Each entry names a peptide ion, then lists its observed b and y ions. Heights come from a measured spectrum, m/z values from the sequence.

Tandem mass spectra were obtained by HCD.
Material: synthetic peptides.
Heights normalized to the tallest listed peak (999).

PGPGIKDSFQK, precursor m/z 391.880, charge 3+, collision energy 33
(147.113; 999) (y1)
(155.081; 919) (b2)
(255.140; 184) (y4²⁺)
(275.171; 132) (y2)
(309.156; 700) (b4)
(422.240; 427) (y3)
(509.272; 447) (y4)
(510.280; 466) (y9²⁺)
(538.790; 377) (y10²⁺)
(624.299; 683) (y5)
(752.394; 216) (y6)
(922.499; 139) (y8)

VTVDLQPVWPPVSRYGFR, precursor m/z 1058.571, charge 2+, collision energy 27
(175.119; 73) (y1)
(415.219; 50) (b4)
(528.303; 36) (b5)
(539.793; 39) (y9²⁺)
(632.833; 39) (y10²⁺)
(656.361; 68) (b6)
(730.893; 99) (y12²⁺)
(851.465; 999) (y14²⁺)
(852.483; 34) (b8)
(908.978; 36) (y15²⁺)
(1038.562; 32) (b9)
(1078.579; 125) (y9)
(1264.659; 35) (y10)
(1460.780; 84) (y12)
(1794.954; 24) (b16)

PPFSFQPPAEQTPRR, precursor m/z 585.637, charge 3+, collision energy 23
(175.119; 87) (y1)
(195.113; 46) (b2)
(329.193; 164) (y5²⁺)
(526.286; 556) (y9²⁺)
(576.282; 53) (b5)
(590.315; 149) (y10²⁺)
(663.849; 274) (y11²⁺)
(704.340; 197) (b6)
(707.365; 705) (y12²⁺)
(780.900; 757) (y13²⁺)
(790.896; 79) (b14²⁺)
(829.426; 999) (y14²⁺)
(1098.526; 44) (b10)

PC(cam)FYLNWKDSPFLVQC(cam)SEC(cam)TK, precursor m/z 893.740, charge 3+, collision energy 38
(147.113; 136) (y1)
(248.160; 162) (y2)
(258.091; 999) (b2)
(405.159; 543) (b3)
(408.191; 438) (y3)
(537.234; 168) (y4)
(568.222; 267) (b4)
(624.266; 321) (y5)
(681.307; 118) (b5)
(728.334; 25) (y12²⁺)
(784.296; 417) (y6)
(795.349; 87) (b6)
(912.355; 296) (y7)
(981.429; 48) (b7)
(1011.423; 282) (y8)
(1109.524; 24) (b8)
(1124.507; 132) (y9)
(1224.551; 27) (b9)
(1271.576; 42) (y10)
(1368.629; 113) (y11)
(1455.661; 60) (y12)
(1570.688; 46) (y13)

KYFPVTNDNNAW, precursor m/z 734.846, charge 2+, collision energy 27
(205.097; 999) (y1)
(276.134; 330) (y2)
(292.166; 139) (b2)
(390.177; 35) (y3)
(439.234; 808) (b3)
(504.220; 20) (y4)
(536.287; 31) (b4)
(540.261; 52) (b9²⁺)
(597.283; 416) (b10²⁺)
(632.801; 567) (b11²⁺)
(635.355; 531) (b5)
(733.290; 46) (y6)
(736.403; 195) (b6)
(834.338; 79) (y7)
(850.446; 74) (b7)
(933.406; 29) (y8)
(965.473; 124) (b8)
(1030.459; 350) (y9)
(1079.516; 220) (b9)
(1177.527; 150) (y10)
(1193.559; 306) (b10)
(1264.596; 750) (b11)

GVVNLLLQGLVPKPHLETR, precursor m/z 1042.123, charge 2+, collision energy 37
(157.097; 112) (b2)
(175.119; 266) (y1)
(256.166; 95) (b3)
(276.167; 165) (y2)
(370.208; 95) (b4)
(483.293; 153) (b5)
(752.405; 335) (y6)
(977.553; 999) (y8)
(1076.621; 302) (y9)
(1189.705; 107) (y10)
(1246.727; 557) (y11)
(1374.785; 308) (y12)
(1487.869; 411) (y13)
(1600.953; 153) (y14)

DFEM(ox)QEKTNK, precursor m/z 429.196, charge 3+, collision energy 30
(147.113; 999) (y1)
(261.156; 313) (y2)
(263.103; 121) (b2)
(310.174; 107) (y5²⁺)
(362.203; 577) (y3)
(447.721; 779) (y7²⁺)
(490.298; 294) (y4)
(512.242; 833) (y8²⁺)
(585.777; 117) (y9²⁺)
(619.341; 332) (y5)
(747.400; 431) (y6)